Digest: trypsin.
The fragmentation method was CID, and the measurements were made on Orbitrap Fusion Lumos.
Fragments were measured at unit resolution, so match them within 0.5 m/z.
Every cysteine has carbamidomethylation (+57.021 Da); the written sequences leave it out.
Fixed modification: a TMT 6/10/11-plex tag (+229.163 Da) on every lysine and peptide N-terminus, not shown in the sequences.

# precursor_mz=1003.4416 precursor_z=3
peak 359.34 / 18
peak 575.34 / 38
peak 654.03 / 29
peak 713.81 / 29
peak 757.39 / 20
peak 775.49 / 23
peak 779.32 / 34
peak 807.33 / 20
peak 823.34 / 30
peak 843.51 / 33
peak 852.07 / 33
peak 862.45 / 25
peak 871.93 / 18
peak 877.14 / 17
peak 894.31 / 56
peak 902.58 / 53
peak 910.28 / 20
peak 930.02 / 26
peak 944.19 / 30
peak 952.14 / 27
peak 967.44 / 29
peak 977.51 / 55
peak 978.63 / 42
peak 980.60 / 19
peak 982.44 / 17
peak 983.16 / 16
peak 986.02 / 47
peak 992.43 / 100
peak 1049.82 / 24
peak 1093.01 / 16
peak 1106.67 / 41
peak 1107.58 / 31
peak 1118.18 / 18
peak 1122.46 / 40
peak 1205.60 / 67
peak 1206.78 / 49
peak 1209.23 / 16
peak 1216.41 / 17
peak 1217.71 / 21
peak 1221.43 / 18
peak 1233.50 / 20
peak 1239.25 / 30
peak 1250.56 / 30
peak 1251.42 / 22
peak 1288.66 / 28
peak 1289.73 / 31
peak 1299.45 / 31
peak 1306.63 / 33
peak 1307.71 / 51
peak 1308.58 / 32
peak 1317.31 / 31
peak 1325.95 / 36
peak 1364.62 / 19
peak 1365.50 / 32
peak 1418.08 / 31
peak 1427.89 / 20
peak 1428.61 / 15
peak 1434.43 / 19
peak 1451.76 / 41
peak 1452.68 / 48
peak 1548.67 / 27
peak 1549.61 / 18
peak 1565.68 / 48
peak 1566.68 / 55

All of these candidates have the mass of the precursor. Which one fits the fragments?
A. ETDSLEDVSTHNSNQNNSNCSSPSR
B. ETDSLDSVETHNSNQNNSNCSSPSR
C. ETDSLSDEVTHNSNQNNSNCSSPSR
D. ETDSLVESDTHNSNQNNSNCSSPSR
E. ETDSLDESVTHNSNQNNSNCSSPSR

It's C: ETDSLSDEVTHNSNQNNSNCSSPSR. Matched fragment ions of the b and y series: 21 for A, 21 for B, 24 for C, 20 for D and 22 for E.

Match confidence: confident
Assignments:
807.33: y7
894.31: y8
1122.46: y10
1250.56: y11
1364.62: y12
1451.76: y13
1565.68: y14
852.07: y15++
902.58: y16++
952.14: y17++
1217.71: y22++
575.34: b3
775.49: b5
862.45: b6
977.51: b7
1106.67: b8
1205.60: b9
1306.63: b10
654.03: b10++
779.32: b12++
823.34: b13++
944.19: b15++
1418.08: b24++
1233.50: y11-NH3
1548.67: y14-NH3
757.39: b5-H2O
1288.66: b10-H2O
359.34: y3 or b1
1325.95: y24++ or b22++
978.63: b7 isotope
1107.58: b8 isotope
1206.78: b9 isotope
1251.42: y11 isotope
1549.61: y14-NH3 isotope
1566.68: y14 isotope